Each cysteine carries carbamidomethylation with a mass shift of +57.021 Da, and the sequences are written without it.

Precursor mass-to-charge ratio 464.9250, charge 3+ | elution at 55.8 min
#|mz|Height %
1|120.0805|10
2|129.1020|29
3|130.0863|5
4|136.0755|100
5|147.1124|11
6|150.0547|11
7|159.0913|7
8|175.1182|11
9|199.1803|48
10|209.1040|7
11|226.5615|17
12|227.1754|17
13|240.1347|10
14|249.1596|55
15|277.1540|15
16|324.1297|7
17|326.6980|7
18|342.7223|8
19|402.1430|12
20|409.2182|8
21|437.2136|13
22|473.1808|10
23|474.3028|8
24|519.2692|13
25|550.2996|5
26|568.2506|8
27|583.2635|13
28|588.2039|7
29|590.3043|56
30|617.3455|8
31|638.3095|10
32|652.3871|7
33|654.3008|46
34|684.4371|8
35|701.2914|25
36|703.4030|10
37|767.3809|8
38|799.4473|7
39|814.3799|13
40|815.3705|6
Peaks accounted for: {"147.1124": "y1+ +K", "617.3455": "y5+", "129.1020": "y1-H2O+", "130.0863": "y1-NH3+", "136.0755": "Imm-Y"}
Potential peptides:
1. IEKEYIEELVK	60%

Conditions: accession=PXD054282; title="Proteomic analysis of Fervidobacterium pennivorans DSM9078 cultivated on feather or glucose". The material is from Fervidobacterium pennivorans DSM 9078. Cleaved with trypsin. These spectra were measured on Orbitrap Exploris 480.